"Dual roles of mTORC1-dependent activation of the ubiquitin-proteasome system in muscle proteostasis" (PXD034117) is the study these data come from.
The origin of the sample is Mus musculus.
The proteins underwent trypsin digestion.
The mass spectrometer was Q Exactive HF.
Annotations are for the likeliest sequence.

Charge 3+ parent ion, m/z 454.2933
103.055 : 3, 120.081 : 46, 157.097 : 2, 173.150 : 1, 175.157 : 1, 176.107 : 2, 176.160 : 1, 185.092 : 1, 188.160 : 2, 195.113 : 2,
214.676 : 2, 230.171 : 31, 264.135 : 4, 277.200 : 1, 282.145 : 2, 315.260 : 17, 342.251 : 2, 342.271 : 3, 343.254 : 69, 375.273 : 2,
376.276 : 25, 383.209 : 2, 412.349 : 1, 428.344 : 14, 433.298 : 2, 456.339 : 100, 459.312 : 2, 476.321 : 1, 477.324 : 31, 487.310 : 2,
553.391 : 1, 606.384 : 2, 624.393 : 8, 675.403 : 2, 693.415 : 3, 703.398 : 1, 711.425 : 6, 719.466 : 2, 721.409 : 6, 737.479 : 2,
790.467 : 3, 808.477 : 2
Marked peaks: 120.081 is imm(F) | 157.097 is internal-PS-CO | 185.092 is internal-PS | 195.113 is internal-PP | 230.171 is tag ion | 264.135 is internal-PPS-H2O | 282.145 is internal-PPS | 315.260 is a1 | 343.254 is b1 | 376.276 is y1 | 428.344 is a2 | 456.339 is b2 | 459.312 is y2-H2O | 477.324 is y2 | 553.391 is b3 | 606.384 is y3-H2O | 624.393 is y3 | 693.415 is y4-H2O | 711.425 is y4 | 719.466 is b5-H2O | 737.479 is b5 | 790.467 is y5-H2O | 808.477 is y5
Rank 1: (tmt)-LIPPSFTK(tmt) (tentative, 50%); or (tmt)-IIPPSFTK(tmt) (tentative, 50%)
The sequence fits with Ile and with Leu.
Neutral mass: 1359.858 Da